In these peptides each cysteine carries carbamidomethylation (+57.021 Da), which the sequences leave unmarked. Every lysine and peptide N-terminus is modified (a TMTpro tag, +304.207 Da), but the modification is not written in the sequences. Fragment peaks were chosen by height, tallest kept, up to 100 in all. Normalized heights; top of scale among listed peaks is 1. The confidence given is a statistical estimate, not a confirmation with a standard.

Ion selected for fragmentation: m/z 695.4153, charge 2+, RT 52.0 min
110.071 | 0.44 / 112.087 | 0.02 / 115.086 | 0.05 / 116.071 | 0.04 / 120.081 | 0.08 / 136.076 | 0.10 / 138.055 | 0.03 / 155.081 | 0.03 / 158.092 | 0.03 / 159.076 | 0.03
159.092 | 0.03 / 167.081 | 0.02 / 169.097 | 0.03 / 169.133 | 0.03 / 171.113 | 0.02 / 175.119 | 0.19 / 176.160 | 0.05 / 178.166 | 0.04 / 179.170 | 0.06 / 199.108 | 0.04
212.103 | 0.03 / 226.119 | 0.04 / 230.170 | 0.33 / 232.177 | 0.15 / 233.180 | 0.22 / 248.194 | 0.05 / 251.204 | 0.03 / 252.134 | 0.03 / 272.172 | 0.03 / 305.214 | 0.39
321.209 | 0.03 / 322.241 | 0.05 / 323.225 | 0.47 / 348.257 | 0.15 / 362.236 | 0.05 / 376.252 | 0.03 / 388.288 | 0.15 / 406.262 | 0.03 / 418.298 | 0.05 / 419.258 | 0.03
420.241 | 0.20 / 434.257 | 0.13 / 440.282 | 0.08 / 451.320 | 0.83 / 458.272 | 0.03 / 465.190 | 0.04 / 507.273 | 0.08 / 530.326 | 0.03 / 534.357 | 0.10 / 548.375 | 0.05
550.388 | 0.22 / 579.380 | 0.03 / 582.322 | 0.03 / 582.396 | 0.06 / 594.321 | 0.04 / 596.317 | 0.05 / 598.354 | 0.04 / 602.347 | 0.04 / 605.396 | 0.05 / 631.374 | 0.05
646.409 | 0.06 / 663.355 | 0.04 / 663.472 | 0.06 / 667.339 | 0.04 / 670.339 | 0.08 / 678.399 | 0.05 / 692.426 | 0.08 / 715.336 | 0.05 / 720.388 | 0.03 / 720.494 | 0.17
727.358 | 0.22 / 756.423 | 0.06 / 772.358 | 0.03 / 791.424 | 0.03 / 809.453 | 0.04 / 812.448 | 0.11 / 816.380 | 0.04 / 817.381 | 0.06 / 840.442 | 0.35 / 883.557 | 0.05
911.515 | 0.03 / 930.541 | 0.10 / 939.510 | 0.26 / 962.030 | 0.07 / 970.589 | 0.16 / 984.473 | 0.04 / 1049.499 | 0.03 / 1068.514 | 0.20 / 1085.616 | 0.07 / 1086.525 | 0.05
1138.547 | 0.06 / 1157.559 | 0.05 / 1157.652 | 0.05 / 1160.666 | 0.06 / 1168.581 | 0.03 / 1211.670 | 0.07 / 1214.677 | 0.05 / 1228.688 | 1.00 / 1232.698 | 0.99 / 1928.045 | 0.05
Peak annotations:
451.32: y1
550.39: y2
663.47: y3
720.49: y4
883.56: y5
970.59: y6
420.24: b1
507.27: b2
670.34: b3
727.36: b4
840.44: b5
939.51: b6
812.45: a5
911.52: a6
136.08: imm Y
305.21: tag ion
Call: DSYGIVK (confidence 99%)
Mass error: -0.0 ppm; Share of listed intensity explained: 30%; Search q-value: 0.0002; From protein: Family with sequence similarity 135, member B (Fam135b, F1LZ91); Species: Rattus norvegicus; Observed mass: 1388.816 Da; Residues the ladder does not order: none

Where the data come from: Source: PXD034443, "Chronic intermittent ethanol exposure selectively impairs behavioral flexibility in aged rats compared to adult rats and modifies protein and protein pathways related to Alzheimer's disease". Organism: Rattus norvegicus. Sample conditions: material: hippocampus; time: aged (70 weeks old at start); tmt mix: ethanol gavage and water gavage rats; fraction: 4. Digestion enzyme: trypsin. The spectra were recorded on Q Exactive HF.